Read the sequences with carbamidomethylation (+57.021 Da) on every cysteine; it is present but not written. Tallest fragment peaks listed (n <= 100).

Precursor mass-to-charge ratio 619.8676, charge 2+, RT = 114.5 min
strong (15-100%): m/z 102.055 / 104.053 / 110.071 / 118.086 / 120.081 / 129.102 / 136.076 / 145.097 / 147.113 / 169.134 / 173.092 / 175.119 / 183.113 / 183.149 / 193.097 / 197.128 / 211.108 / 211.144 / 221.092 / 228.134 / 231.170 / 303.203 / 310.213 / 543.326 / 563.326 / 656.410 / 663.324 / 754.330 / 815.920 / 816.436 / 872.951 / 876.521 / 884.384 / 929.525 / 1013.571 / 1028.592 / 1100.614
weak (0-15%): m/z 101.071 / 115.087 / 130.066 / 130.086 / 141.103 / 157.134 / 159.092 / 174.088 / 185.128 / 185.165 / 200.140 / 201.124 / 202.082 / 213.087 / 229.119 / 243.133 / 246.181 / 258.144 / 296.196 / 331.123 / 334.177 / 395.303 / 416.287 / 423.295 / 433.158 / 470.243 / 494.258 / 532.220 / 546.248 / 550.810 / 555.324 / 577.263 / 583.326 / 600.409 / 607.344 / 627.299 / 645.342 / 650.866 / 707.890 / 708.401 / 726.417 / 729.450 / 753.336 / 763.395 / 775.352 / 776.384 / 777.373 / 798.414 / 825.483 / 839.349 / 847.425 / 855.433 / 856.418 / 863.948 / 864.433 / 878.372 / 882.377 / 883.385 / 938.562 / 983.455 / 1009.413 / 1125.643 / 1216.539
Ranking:
1) LPVICLPGLTR (50%)
2) LPVLCLPGLTR (50%)
Mass alone cannot separate the I and L versions.
Precursor neutral mass: 1237.721 Da
Peak labels for the leading candidate: y1 (175.119); a2 (183.149); b2 (211.144); b3 (310.213); a4 (395.303); b4 (423.295); internal-PVIC (470.243); y5 (543.326); y10^2 (563.326); b5 (583.326); y6 (656.410); y7 (816.436); y8 (929.525); y9 (1028.592); y10 (1125.643)
Further peaks fit a co-eluting peptide: INSENSLSHFEALLGVK [z=3] - y1 (147.113); b2 (228.134); y2 (246.181); y3 (303.203); y4 (416.287); y6 (600.409); y7 (729.450); y8 (876.521); y9 (1013.571); y10 (1100.614)

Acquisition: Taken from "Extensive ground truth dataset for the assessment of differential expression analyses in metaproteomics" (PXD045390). Protease used: trypsin. MS/MS on Orbitrap Exploris 480, fragmentation by HCD.